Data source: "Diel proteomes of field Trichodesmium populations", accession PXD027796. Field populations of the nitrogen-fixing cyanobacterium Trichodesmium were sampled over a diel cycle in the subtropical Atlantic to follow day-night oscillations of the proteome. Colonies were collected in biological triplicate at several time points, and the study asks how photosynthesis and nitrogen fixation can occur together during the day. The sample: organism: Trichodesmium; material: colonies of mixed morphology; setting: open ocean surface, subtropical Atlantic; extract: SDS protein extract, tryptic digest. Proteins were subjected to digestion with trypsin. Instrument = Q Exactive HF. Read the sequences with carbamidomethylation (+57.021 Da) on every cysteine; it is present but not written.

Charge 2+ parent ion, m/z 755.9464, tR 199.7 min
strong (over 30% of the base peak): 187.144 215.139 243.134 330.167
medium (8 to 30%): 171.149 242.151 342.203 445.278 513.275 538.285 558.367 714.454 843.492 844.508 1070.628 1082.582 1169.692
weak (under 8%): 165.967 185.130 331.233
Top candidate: IEVVNLEGVINALK
Assignment confidence: 0.99
Runners-up: -
Modifications: none
Precursor mass error: +1.1 ppm
Intensity explained: 67%
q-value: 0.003
Measured neutral mass: 1509.878 Da
Cleavage: one end was not made by the enzyme
Order not shown by the fragments: I1-E2, N5-L6, G8-V9, A12-K14
Annotation:
b2 243.134
a2 215.139
b3 342.203
y7 714.454
y8 843.492
y4 445.278
y10 1070.628
y11 1169.692
y5 558.367
b5-NH3 538.285
y3 331.233
internal AL 185.130